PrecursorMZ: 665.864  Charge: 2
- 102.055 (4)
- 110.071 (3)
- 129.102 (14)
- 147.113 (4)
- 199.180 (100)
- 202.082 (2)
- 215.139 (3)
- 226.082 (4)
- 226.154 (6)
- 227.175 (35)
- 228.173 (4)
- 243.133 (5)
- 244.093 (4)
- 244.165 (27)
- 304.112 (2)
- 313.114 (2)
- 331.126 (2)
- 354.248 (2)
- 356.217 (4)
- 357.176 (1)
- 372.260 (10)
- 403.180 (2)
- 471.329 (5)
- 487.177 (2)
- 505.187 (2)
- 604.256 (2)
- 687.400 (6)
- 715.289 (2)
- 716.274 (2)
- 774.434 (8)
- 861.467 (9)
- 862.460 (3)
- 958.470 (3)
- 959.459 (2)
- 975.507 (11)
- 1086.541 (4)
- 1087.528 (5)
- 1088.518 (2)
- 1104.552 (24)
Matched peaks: 102.06 imm E, 129.10 y1-H2O+, 147.11 y1+, 199.18 a2+, 202.08 NS internal, 215.14 IE-CO internal, 226.08 EN-H2O internal, 226.15 y2-H2O+, 227.18 b2+, 228.17 VK internal, 243.13 IE internal, 244.09 EN internal, 244.17 y2+, 304.11 SSE internal, 313.11 ENS-H2O internal, 331.13 ENS internal, 354.25 y3-H2O+, 356.22 b3+, 357.18 IEN internal, 372.26 y3+, 403.18 SSEV internal, 471.33 y4+, 687.40 y6+, 774.43 y7+, 861.47 y8+, 959.46 b9+, 975.51 y9+, 1086.54 y10-H2O+, 1087.53 y10-NH3+, 1104.55 y10+
Best match: LIENSSSEVKPK, probability 0.99
Mods: none
Formula: C57H99N15O21
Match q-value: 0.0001
Protein: Dual-specificity RNA pseudouridine synthase RluF (rluF, P32684)
Protein positions: 235-246
Neutral mass: 1329.713 Da

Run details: Origin (species): Escherichia coli. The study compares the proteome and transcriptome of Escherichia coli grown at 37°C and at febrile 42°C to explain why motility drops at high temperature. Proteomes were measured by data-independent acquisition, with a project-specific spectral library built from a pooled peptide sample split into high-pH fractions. Sample conditions: run type: fraction series; material: cells; pool: peptides of all growth temperatures (37°C and 42°C); extract: high pH reversed-phase peptide fraction. The proteins underwent trypsin digestion. MS/MS acquired on Q Exactive.